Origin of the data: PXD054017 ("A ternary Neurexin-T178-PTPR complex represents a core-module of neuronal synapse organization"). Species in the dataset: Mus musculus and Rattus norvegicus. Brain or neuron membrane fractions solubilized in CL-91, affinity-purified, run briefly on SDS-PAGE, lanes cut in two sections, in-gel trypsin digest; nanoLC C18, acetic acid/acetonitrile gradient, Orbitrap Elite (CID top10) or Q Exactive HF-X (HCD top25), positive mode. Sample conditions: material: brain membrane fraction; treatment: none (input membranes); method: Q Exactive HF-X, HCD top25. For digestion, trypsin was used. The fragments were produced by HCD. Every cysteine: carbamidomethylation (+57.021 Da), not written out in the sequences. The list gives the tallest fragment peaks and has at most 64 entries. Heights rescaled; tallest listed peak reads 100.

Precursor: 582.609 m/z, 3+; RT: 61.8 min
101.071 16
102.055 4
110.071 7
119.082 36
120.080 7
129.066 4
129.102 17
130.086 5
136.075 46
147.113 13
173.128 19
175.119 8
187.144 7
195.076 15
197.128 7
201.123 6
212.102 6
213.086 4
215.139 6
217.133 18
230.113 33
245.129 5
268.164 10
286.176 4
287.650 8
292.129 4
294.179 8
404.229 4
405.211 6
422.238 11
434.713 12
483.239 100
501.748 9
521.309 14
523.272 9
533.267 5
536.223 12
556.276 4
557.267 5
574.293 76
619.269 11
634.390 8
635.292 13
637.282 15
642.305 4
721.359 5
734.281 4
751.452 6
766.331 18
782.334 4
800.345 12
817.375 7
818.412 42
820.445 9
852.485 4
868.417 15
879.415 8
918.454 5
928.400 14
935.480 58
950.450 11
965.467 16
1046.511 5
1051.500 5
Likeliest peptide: KDYETYQPFPNSTR [firm]
PTMs: none
Formula: C78H112N20O26
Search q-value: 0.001
Protein: Catenin delta-2 (Ctnnd2, O35927)
Precursor neutral mass: 1744.805 Da
Peak assignments:
175.119 y1 +R
574.293 y5
287.650 y5(2+)
721.359 y6 +F
818.412 y7 +P
637.282 b5
800.345 b6 +Y
928.400 b7 +Q
635.292 b10(2+) +PFP
556.276 y5-18
557.267 y5-17
619.269 b5-18
782.334 b6-18
101.071 imm Q
102.055 imm E
120.080 imm F
136.075 imm Y